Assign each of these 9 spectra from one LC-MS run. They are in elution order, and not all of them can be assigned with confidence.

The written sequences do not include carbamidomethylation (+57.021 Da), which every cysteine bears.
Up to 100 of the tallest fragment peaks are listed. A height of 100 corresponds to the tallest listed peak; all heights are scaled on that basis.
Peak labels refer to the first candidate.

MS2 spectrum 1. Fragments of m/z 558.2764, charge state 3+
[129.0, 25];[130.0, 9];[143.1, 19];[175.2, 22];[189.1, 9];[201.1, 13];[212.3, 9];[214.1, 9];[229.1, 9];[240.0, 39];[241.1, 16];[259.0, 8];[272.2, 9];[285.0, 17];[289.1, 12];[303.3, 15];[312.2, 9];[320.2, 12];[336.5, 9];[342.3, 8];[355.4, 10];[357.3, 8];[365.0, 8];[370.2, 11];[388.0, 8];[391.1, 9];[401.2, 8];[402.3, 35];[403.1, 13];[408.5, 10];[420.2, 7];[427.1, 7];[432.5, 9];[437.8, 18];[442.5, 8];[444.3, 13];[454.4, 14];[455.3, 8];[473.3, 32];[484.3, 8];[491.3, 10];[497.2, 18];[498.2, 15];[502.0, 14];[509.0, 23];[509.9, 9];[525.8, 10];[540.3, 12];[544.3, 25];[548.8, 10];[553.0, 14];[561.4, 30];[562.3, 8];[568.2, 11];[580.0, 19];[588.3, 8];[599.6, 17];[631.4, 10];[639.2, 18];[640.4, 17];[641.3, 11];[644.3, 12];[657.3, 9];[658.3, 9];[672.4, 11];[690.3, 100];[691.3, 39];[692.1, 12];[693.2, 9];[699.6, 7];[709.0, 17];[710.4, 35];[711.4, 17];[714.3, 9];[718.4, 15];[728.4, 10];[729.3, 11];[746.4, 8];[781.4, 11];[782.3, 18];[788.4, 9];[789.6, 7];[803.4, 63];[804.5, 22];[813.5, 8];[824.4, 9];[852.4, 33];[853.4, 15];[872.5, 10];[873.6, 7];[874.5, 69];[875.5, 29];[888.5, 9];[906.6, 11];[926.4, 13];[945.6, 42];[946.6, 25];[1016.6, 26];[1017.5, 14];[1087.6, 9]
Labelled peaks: 175.2 = y1 +R | 303.3 = y2 +K | 561.4 = y4 +EE | 690.3 = y5 +E | 803.4 = y6 +I | 402.3 = y6^2 | 874.5 = y7 +A | 437.8 = y7^2 | 945.6 = y8 +A | 1016.6 = y9 +A | 509.0 = y9^2 | 1087.6 = y10 +A | 580.0 = y11^2 +A | 644.3 = y12^2 +E | 709.0 = y13^2 +E | 657.3 = b6 | 728.4 = b7 +A | 365.0 = b7^2 | 672.4 = y5-H2O | 497.2 = b4-H2O | 710.4 = b7-H2O | 781.4 = b8-H2O | 852.4 = b9-H2O | 229.1 = a2 | 473.3 = y8^2 or y13^3 | 544.3 = y10^2 or y4-NH3 | 562.3 = y4 M+1 | 691.3 = y5 M+1 | 711.4 = b7-H2O M+1 | 804.5 = y6 M+1 | 853.4 = b9-H2O M+1 | 875.5 = y7 M+1 | 946.6 = y8 M+1 | 1017.5 = y9 M+1
Peptide call: QQEEAAAAAIEEEKR - 99%
Mass error: +0.6 ppm
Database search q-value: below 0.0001
Measured neutral mass: 1671.807 Da

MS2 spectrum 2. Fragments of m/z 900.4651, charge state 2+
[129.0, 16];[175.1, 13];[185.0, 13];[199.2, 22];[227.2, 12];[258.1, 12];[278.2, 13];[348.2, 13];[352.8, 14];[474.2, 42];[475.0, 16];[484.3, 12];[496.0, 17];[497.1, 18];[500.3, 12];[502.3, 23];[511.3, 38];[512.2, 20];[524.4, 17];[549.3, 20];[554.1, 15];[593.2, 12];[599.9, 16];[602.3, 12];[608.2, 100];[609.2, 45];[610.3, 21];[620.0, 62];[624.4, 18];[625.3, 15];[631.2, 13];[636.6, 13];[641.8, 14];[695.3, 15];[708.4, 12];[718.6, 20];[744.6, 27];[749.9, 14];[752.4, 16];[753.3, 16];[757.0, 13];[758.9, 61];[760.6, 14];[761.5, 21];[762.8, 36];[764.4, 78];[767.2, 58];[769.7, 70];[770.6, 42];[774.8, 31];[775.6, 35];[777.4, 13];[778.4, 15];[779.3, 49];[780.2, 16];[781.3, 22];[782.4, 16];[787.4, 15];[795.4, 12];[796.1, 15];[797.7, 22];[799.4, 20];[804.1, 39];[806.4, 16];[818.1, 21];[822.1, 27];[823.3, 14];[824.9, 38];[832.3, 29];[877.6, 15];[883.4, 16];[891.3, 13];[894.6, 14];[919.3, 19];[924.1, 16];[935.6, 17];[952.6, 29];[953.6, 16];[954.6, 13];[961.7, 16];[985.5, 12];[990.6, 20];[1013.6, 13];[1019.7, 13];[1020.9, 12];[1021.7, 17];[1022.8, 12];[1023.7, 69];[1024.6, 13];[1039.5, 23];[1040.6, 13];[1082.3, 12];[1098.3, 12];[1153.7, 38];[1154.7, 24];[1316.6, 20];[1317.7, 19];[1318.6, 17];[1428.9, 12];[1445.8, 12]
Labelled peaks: 348.2 = y3 +NSK | 511.3 = y4 +Y | 624.4 = y5 +L | 752.4 = y6 +Q | 952.6 = y8 +SL | 1039.5 = y9 +S | 1153.7 = y10 +N | 1316.6 = y11 +Y | 1445.8 = y12 +E | 787.4 = y13^2 +Q | 227.2 = b2 +LL | 484.3 = b4 +QE | 761.5 = b6 +YN | 129.0 = y1-H2O | 199.2 = a2 | 935.6 = b8 or y8-NH3 | 953.6 = y8 M+1 | 1040.6 = y9 M+1 | 1154.7 = y10 M+1 | 1317.7 = y11 M+1
Peptide call: LLQEYNSSLQLYNSK - 90%
Mass error: +3.1 ppm
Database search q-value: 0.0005
Measured neutral mass: 1798.916 Da

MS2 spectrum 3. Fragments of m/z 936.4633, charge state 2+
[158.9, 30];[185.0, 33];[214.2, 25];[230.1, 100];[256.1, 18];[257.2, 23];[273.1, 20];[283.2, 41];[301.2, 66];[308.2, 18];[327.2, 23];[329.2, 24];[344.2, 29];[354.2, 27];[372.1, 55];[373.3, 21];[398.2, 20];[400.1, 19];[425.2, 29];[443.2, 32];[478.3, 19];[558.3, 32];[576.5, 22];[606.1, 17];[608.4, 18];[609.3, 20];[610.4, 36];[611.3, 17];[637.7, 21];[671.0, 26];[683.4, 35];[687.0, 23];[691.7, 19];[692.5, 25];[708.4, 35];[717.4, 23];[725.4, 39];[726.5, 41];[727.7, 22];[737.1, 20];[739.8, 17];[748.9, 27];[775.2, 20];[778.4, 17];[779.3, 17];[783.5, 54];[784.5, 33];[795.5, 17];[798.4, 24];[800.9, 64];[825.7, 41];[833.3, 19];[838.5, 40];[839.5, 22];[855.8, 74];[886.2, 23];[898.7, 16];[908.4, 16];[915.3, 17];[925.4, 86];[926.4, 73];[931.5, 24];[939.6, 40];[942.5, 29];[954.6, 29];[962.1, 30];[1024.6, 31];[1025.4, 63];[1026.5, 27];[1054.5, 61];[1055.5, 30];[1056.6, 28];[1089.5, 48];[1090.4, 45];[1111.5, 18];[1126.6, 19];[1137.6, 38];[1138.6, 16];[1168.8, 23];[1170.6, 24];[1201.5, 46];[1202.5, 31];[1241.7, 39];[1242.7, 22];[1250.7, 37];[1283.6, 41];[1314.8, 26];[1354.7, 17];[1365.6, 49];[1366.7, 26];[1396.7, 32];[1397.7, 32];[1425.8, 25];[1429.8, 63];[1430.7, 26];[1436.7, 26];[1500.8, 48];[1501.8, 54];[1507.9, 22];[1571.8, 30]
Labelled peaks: 783.5 = y8 | 939.6 = y9 +R | 1054.5 = y10 +D | 1201.5 = y11 +M(+15.99) | 1314.8 = y12 +I | 1429.8 = y13 +D | 1500.8 = y14 +A | 1571.8 = y15 +A | 230.1 = b3 +SAA | 301.2 = b4 +A | 372.1 = b5 +A | 443.2 = b6 +A | 558.3 = b7 +D | 1089.5 = b11 | 1283.6 = b13 +PP | 1396.7 = b14 +I | 283.2 = b4-H2O | 354.2 = b5-H2O | 425.2 = b6-H2O | 915.3 = b10-H2O | 273.1 = a4 | 344.2 = a5 | 784.5 = y8 M+1 | 1055.5 = y10 M+1 | 1202.5 = y11 M+1 | 1397.7 = b14 M+1 | 1430.7 = y13 M+1 | 1501.8 = y14 M+1
Peptide call: SAAAAADIM(+15.99)DRPPISELAG - 99%
Mass error: +1.4 ppm
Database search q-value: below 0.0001
Measured neutral mass: 1870.912 Da

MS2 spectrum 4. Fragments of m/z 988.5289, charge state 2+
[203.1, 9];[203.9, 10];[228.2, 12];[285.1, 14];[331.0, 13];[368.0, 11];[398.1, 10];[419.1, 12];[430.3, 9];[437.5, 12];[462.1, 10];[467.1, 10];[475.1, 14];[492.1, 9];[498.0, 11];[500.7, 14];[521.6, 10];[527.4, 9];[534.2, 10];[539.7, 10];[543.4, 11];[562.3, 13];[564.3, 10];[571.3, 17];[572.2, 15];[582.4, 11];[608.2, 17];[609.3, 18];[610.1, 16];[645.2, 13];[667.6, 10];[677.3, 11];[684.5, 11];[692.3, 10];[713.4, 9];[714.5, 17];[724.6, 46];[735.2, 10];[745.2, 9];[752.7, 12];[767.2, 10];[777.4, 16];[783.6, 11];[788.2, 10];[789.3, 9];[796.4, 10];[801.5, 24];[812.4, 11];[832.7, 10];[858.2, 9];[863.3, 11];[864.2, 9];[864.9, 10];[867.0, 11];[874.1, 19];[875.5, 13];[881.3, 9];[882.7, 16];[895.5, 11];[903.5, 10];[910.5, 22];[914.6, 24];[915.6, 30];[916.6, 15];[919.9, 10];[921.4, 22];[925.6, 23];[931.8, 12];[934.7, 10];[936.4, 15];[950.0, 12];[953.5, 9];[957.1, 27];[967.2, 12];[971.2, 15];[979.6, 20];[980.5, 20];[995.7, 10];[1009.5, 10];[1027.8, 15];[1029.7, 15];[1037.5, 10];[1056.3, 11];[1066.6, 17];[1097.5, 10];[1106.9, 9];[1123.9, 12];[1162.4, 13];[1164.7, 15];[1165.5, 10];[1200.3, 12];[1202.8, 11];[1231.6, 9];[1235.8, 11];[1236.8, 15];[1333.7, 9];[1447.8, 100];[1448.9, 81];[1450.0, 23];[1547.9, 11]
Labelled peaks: 571.3 = y5 | 801.5 = y7 +TE | 914.6 = y8 +I | 1164.7 = y10 +HI | 1235.8 = y11 +A | 1447.8 = y13 +PD | 724.6 = y13^2 | 430.3 = b4 | 812.4 = b8 | 1333.7 = y12-NH3 | 609.3 = b6-NH3 | 203.1 = a2 | 713.4 = a7 | 979.6 = prec-H2O^2 | 1448.9 = y13 M+1
Peptide call: ETAQVPDAHIITELPSVR - 90%
Mass error: +2.9 ppm
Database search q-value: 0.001
Measured neutral mass: 1975.043 Da

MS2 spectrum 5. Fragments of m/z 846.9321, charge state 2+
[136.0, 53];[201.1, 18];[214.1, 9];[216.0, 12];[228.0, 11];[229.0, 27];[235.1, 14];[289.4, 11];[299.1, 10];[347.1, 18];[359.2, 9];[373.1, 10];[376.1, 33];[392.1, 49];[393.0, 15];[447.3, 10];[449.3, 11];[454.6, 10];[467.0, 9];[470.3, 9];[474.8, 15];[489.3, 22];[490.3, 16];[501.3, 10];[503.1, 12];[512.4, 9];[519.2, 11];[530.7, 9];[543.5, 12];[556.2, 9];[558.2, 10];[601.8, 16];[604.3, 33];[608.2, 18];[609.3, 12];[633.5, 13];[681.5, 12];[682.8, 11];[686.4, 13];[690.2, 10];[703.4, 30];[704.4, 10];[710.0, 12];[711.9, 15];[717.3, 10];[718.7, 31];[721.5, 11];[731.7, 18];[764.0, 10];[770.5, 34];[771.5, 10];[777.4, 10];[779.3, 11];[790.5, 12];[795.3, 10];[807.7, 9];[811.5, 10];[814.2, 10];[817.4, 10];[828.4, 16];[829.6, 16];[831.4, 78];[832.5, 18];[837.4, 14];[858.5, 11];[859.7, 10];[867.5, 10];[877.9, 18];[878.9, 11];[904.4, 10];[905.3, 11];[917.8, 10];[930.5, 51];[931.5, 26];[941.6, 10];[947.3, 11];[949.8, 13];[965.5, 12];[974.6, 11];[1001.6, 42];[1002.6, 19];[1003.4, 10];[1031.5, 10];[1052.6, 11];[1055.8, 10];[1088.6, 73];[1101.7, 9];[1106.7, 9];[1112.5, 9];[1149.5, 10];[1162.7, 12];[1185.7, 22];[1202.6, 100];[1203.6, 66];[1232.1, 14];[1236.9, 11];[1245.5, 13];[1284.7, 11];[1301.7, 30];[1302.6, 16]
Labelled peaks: 376.1 = y4 | 489.3 = y5 +I | 604.3 = y6 +D | 703.4 = y7 +V | 831.4 = y8 +Q | 930.5 = y9 +V | 1001.6 = y10 +A | 501.3 = y10^2 | 1088.6 = y11 +S | 1202.6 = y12 +N | 601.8 = y12^2 | 1301.7 = y13 +V | 229.0 = b2 +DL | 392.1 = b3 +Y | 214.1 = y2-H2O | 686.4 = y7-NH3 | 1284.7 = y13-NH3 | 201.1 = a2 | 136.0 = immonium Y | 393.0 = b3 M+1 | 704.4 = y7 M+1 | 832.5 = y8 M+1 | 931.5 = y9 M+1 | 1002.6 = y10 M+1 | 1203.6 = y12 M+1 | 1302.6 = y13 M+1
Peptide call: DLYVNSAVQVDISGGR - 99%
Mass error: +1.1 ppm
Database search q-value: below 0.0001
Measured neutral mass: 1691.850 Da

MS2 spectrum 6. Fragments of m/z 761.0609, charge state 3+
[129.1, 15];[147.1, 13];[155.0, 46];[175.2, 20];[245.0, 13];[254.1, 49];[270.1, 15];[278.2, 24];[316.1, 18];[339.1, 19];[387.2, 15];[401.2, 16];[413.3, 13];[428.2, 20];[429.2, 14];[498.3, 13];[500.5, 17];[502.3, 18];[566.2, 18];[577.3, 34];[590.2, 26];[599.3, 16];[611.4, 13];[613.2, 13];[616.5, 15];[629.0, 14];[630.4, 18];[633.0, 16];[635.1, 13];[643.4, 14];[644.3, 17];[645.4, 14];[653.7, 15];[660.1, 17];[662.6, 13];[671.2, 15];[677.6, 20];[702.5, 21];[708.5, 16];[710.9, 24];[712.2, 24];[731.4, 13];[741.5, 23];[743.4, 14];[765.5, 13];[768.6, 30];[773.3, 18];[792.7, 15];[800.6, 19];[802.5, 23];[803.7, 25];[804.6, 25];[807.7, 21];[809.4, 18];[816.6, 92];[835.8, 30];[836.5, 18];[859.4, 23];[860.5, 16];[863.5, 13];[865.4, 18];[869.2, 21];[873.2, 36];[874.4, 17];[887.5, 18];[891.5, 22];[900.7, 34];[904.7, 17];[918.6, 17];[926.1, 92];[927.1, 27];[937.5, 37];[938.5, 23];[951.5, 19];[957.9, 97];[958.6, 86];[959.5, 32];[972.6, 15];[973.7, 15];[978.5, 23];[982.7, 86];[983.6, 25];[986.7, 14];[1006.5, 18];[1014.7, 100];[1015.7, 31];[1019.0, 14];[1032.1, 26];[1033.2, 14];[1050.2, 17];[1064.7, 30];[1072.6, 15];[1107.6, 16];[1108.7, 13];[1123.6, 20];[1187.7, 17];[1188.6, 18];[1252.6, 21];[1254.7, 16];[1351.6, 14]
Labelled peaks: 175.2 = y1 +R | 566.2 = y4 +PM(+15.99)F | 809.4 = y6 +EN | 937.5 = y7 +K | 1187.7 = y9 +HL | 708.5 = y11^2 +VE | 800.6 = y13^2 +AL | 835.8 = y14^2 +A | 900.7 = y15^2 +E | 957.9 = y16^2 +D | 1014.7 = y17^2 +I | 155.0 = b2 +GP | 254.1 = b3 +V | 611.4 = b6 +IDE | 616.5 = b12^2 | 938.5 = y7 M+1
Peptide call: GPVIDEAALVEHLKENPM(+15.99)FR - 99%
Mass error: +1.6 ppm
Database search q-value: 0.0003
Measured neutral mass: 2280.161 Da

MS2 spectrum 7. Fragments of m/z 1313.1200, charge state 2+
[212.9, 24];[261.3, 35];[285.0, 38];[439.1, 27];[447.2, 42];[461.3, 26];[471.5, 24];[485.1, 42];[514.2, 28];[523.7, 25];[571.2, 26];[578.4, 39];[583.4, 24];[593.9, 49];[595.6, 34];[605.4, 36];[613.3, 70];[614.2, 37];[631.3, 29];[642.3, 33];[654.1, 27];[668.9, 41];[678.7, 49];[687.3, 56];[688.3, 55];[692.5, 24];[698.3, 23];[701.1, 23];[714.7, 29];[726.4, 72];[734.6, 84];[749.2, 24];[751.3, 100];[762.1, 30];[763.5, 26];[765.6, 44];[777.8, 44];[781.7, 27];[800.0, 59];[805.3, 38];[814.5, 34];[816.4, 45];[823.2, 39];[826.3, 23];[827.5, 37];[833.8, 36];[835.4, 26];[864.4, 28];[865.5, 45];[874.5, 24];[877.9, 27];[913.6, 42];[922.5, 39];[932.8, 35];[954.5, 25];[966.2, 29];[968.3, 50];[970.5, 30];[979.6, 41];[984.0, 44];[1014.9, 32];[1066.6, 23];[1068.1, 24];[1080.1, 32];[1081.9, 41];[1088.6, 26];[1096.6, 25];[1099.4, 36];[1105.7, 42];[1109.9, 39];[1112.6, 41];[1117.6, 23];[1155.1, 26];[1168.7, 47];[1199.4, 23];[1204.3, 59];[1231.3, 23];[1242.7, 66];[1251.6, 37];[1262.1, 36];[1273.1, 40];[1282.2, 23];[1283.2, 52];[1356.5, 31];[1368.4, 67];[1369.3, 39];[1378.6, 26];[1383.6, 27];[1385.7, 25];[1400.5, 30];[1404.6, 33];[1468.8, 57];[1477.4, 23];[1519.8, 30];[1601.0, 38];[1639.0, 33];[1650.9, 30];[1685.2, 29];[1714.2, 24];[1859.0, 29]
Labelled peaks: 583.4 = y5 | 654.1 = y6 +A | 751.3 = y7 +P | 1400.5 = y13 | 701.1 = y13^2 | 1204.3 = y22^2 | 485.1 = b4 | 613.3 = b5 +Q | 726.4 = b6 +L | 1112.6 = b10 | 1383.6 = y13-NH3 | 966.2 = b9-NH3 | 698.3 = a6 | 614.2 = b5 M+1
Peptide call: AFHEQLSVAEITNSAFEPASMM(+15.99)AK - 45%; or AFHEQLSVAEITNSAFEPASM(+15.99)MAK - 45%
Too few site-determining ions to place the modification firmly.
Measured neutral mass: 2624.225 Da

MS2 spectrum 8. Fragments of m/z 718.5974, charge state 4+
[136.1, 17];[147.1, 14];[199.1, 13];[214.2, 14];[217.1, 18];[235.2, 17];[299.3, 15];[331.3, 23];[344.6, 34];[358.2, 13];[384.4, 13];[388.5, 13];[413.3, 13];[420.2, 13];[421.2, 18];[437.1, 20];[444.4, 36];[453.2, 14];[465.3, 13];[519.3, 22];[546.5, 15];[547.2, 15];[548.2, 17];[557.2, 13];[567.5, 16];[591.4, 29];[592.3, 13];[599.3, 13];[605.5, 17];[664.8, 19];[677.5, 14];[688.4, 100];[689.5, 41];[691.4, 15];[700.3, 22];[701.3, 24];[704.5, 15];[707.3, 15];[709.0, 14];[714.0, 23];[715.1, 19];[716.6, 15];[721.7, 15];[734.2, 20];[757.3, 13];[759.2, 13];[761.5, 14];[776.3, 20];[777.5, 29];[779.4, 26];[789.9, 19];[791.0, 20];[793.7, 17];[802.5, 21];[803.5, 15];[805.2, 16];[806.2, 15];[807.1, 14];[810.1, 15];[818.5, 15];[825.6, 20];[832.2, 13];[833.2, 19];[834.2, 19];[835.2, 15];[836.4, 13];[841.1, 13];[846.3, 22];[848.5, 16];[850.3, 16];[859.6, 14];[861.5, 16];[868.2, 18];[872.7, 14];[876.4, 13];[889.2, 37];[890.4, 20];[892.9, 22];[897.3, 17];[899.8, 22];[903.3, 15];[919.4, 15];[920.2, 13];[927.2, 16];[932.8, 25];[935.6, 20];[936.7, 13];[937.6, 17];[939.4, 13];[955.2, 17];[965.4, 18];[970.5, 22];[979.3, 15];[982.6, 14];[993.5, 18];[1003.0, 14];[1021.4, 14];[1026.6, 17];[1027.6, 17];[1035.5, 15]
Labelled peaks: 331.3 = y3 +VGR | 444.4 = y4 +I | 591.4 = y5 +F | 688.4 = y6 +P | 344.6 = y6^2 | 802.5 = y7 +N | 861.5 = y16^2 | 421.2 = b4 | 965.4 = b8 | 789.9 = b14^2 | 935.6 = b17^2 +FSG | 1035.5 = b19^2 +LS | 214.2 = y2-H2O | 147.1 = a2 | 136.1 = immonium Y | 592.3 = y5 M+1 | 689.5 = y6 M+1
Peptide call: SSM(+15.99)VHYDEKGEEGLFSGLSNPFIVGR - 70%; or SSM(+15.99)VHYDEKGEEGLFSGLSNPFLVGR - 30%
Mass alone cannot separate the I and L versions.
Measured neutral mass: 2870.360 Da

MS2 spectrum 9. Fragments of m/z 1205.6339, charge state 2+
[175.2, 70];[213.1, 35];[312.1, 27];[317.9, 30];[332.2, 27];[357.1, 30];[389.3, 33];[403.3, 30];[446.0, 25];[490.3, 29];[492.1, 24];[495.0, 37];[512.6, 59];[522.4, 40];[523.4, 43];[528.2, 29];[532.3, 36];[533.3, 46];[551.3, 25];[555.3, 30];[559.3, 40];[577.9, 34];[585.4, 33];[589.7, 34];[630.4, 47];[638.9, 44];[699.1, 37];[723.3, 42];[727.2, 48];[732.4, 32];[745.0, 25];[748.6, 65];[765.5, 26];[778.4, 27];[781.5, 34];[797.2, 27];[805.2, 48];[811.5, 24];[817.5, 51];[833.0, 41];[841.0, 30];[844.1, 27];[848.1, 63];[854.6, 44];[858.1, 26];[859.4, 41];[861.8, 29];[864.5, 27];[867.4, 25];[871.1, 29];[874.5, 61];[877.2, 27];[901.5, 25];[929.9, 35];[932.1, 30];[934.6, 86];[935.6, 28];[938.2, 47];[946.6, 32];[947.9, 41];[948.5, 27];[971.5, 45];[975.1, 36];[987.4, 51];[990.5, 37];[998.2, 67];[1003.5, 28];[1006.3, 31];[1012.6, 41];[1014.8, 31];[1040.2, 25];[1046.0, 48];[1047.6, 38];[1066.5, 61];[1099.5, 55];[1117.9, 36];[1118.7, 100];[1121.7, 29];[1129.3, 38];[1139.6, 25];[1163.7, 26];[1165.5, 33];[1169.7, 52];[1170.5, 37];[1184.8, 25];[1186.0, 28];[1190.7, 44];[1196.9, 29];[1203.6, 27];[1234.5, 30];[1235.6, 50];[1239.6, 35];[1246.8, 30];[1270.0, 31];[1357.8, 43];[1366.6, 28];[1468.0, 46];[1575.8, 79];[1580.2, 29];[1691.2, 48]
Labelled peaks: 175.2 = y1 +R | 585.4 = y5 | 748.6 = y6 +Y | 934.6 = y8 +AD | 1047.6 = y9 +L | 1118.7 = y10 +A | 1246.8 = y11 +Q | 1575.8 = y14 +NSQ | 389.3 = b4 | 559.3 = b6 +LG | 817.5 = b8-H2O | 1196.9 = prec-H2O^2 | 935.6 = y8 M+1
Peptide call: SAETLGYLNSQQALADYAILIR - 90%
Mass error: -0.3 ppm
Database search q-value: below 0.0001
Measured neutral mass: 2409.253 Da

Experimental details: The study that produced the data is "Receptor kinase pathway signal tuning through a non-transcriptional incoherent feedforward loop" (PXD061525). The sample was obtained from Arabidopsis thaliana. Sample conditions: treatment: CLE45 peptide; material: roots; dose: 20 nM; time: 3 h treatment; extract: anti-GFP immunoprecipitate, gel lane 15-250 kDa. Proteins were proteolysed with trypsin. MS instrument: Orbitrap Fusion. Fragment tolerance: 0.5 m/z.